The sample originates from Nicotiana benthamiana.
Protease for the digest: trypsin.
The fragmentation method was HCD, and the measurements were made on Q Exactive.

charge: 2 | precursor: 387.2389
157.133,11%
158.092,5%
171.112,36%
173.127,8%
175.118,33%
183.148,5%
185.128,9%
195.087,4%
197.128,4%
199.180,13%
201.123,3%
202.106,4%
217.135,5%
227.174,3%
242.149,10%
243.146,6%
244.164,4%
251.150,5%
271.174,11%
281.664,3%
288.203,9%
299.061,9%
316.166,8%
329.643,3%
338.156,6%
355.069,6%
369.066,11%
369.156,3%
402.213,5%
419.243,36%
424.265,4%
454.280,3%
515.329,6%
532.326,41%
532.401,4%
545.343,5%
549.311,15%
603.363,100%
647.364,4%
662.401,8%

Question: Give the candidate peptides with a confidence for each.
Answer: GLALMLR [98%]

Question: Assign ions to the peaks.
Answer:
| m/z | ion |
|---|---|
| 157.133 | int LA-CO |
| 158.092 | y1-NH3 |
| 171.112 | b2 |
| 175.118 | y1 |
| 185.128 | int LA |
| 242.149 | b3 |
| 271.174 | y2-NH3 |
| 288.203 | y2 |
| 316.166 | int ALM |
| 402.213 | y3-NH3 |
| 419.243 | y3 |
| 532.326 | y4 |
| 603.363 | y5 |

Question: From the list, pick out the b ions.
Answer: b2 and b3.

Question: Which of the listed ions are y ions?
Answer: y1, y2, y3, y4 and y5.

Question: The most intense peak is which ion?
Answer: The peak at m/z 603.363 is y5: the last 5 residues (ALMLR), charge 1+.